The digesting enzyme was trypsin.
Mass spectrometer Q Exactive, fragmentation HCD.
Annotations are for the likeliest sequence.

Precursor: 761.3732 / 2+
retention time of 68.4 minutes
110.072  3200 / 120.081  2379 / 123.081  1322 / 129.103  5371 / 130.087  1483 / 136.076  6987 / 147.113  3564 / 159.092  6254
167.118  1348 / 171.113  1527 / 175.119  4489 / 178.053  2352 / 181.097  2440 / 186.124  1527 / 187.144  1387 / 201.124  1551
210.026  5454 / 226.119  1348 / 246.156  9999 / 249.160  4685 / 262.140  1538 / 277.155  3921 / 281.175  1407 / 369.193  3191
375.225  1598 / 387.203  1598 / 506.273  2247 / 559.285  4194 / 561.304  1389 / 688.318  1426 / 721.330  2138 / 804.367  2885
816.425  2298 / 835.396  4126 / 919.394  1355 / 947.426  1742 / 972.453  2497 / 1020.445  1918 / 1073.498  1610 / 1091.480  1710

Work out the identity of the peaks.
[(175.12, "y1"), (246.16, "y2"), (559.29, "y5"), (835.40, "y7"), (972.45, "y8"), (1073.50, "y9"), (277.16, "b2"), (249.16, "a2"), (110.07, "Imm-H"), (120.08, "Imm-F"), (136.08, "Imm-Y")]

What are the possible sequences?
YLATTHFEPTDAR, probability 99%